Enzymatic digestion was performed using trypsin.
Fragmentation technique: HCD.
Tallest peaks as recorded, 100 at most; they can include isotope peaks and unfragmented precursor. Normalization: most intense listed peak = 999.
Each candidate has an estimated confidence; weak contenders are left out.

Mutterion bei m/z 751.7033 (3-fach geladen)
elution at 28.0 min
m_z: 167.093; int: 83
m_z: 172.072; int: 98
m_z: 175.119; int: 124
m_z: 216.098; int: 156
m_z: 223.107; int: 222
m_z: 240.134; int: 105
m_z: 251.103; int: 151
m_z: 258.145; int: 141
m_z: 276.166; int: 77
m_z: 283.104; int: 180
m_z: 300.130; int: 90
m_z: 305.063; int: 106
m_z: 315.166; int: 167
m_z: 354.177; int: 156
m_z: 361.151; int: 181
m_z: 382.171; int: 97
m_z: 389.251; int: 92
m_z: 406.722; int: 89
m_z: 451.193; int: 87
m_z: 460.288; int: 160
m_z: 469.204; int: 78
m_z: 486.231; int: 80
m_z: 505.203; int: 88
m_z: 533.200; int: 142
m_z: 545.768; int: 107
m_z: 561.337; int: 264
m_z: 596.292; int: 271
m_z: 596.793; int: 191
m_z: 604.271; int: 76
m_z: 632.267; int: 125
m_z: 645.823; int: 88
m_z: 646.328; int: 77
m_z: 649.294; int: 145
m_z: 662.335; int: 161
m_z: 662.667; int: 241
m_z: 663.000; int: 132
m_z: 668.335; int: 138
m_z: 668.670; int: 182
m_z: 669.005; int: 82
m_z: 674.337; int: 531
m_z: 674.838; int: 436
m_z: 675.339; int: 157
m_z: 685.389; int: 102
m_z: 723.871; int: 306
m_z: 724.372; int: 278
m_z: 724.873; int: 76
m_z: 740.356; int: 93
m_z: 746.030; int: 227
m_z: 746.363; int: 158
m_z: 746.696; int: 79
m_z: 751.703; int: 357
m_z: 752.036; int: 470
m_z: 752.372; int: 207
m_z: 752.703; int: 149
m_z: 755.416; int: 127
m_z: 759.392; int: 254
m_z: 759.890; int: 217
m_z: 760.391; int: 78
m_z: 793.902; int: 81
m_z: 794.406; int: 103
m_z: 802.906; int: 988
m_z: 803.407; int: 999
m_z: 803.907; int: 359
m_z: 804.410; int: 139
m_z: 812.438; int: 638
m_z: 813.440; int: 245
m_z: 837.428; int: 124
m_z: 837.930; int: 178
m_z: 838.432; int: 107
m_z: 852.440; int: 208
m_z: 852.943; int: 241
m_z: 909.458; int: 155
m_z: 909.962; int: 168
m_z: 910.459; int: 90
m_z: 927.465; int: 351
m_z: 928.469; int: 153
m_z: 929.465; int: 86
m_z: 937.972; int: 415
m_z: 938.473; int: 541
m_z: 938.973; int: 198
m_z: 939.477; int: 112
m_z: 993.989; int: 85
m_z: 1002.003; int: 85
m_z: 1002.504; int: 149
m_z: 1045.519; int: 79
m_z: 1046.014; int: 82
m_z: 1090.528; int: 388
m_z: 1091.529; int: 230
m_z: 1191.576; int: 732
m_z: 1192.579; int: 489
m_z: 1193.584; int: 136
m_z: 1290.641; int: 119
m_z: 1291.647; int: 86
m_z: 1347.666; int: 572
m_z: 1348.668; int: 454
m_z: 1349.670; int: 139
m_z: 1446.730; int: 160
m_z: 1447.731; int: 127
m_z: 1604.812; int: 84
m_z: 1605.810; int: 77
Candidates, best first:
1. YSQGNVSAVGVTYDGH(cam)TALTR, 0.90
Elemental formula: C96H149N29O34 | Error: +2.6 ppm | Explained intensity: 89% | Backbone bonds with an ion: 20 of 20 | Precursor neutral mass: 2252.088 Da | Order taken from the database: none
Fragment ions:
* 172.072 = int. GN
* 175.119 = y1
* 216.098 = int. SQ
* 223.107 = a2
* 240.134 = int. VSA-H2O
* 251.103 = b2
* 258.145 = int. VSA
* 276.166 = y2
* 300.130 = int. QGN
* 315.166 = int. SAVG
* 361.151 = b3-H2O
* 389.251 = y3
* 406.722 = y7++
* 460.288 = y4
* 533.200 = b5-NH3
* 545.768 = y9++
* 561.337 = y5
* 596.292 = y10++
* 596.793 = y10++ isotope
* 632.267 = b6-NH3
* 645.823 = y11++
* 646.328 = y11++ isotope
* 649.294 = b6
* 668.335 = y19+++
* 668.670 = y19+++ isotope
* 669.005 = y19+++ 2nd isotope
* 674.337 = y12++
* 674.838 = y12++ isotope
* 675.339 = y12++ 2nd isotope
* 723.871 = y13++
* 724.372 = y13++ isotope
* 724.873 = y13++ 2nd isotope
* 746.030 = precursor-NH3+++
* 746.363 = precursor-NH3+++ isotope
* 746.696 = precursor-NH3+++ 2nd isotope
* 751.703 = precursor+++
* 752.036 = precursor+++ isotope
* 752.372 = precursor+++ 2nd isotope
* 752.703 = precursor+++ 3rd isotope
* 755.416 = y6
* 759.392 = y14++
* 759.890 = y14++ isotope
* 760.391 = y14++ 2nd isotope
* 793.902 = y15-H2O++
* 794.406 = y15-H2O++ isotope
* 802.906 = y15++
* 803.407 = y15++ isotope
* 803.907 = y15++ 2nd isotope
* 804.410 = y15++ 3rd isotope
* 812.438 = y7
* 813.440 = y7 isotope
* 852.440 = y16++
* 852.943 = y16++ isotope
* 909.458 = y17++
* 909.962 = y17++ isotope
* 910.459 = y17++ 2nd isotope
* 927.465 = y8
* 928.469 = y8 isotope
* 929.465 = y8 2nd isotope
* 937.972 = y18++
* 938.473 = y18++ isotope
* 938.973 = y18++ 2nd isotope
* 939.477 = y18++ 3rd isotope
* 1002.003 = y19++
* 1002.504 = y19++ isotope
* 1045.519 = y20++
* 1046.014 = y20++ isotope
* 1090.528 = y9
* 1091.529 = y9 isotope
* 1191.576 = y10
* 1192.579 = y10 isotope
* 1193.584 = y10 2nd isotope
* 1290.641 = y11
* 1291.647 = y11 isotope
* 1347.666 = y12
* 1348.668 = y12 isotope
* 1349.670 = y12 2nd isotope
* 1446.730 = y13
* 1447.731 = y13 isotope
* 1604.812 = y15
* 1605.810 = y15 isotope